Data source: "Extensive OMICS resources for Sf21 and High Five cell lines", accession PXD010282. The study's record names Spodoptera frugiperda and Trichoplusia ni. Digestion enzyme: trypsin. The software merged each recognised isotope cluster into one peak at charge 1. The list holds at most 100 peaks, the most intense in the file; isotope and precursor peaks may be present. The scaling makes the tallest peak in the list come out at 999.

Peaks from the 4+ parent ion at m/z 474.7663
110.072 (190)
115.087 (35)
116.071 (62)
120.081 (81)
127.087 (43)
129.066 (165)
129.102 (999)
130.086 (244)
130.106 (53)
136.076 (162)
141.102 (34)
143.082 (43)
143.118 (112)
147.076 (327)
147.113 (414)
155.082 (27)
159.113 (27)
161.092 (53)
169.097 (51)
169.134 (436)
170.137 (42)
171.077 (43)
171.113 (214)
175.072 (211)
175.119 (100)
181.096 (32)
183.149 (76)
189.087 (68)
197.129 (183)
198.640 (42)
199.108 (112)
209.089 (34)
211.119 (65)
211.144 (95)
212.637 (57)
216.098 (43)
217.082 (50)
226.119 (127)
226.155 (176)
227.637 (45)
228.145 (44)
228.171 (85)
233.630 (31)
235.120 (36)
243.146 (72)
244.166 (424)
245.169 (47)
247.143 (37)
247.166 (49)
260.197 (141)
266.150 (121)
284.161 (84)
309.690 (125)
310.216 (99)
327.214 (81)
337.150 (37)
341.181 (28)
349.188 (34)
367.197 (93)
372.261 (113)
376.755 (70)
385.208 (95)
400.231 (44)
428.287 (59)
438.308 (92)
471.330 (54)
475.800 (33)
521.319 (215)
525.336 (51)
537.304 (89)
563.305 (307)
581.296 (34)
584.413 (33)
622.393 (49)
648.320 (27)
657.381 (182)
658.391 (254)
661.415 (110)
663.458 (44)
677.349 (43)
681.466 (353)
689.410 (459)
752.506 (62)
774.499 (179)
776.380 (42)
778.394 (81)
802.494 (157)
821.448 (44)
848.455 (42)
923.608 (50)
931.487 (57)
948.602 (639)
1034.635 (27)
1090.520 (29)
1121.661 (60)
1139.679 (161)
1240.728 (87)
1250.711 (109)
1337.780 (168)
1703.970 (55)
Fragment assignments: [(147.113, "y1"), (244.166, "y2"), (372.261, "y3"), (471.330, "y4"), (584.413, "y5"), (681.466, "y6"), (923.608, "y8"), (1139.679, "y10"), (1240.728, "y11"), (1337.780, "y12"), (175.072, "b2"), (129.102, "y1-H2O"), (130.086, "y1-NH3"), (226.155, "y2-H2O"), (1034.635, "y9-H2O"), (1121.661, "y10-H2O"), (1703.970, "y16-H2O"), (147.076, "a2"), (266.150, "int. SPV-H2O"), (284.161, "int. SPV"), (385.208, "int. PVST"), (438.308, "int. KPIV"), (130.106, "y1-H2O M+1"), (245.169, "y2 M+1")]
Candidates, best first: {"SSPVSTPTSENKPIVKPK": 0.99}
Mods: none
Chemical formula: C83H142N22O28
Monoisotopic mass: 1895.0364 Da
Precursor mass error: -0.2 ppm
Bonds covered: 11 of 17
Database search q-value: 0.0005
Order taken from the database: P3-T6, S9-E10, N11-K12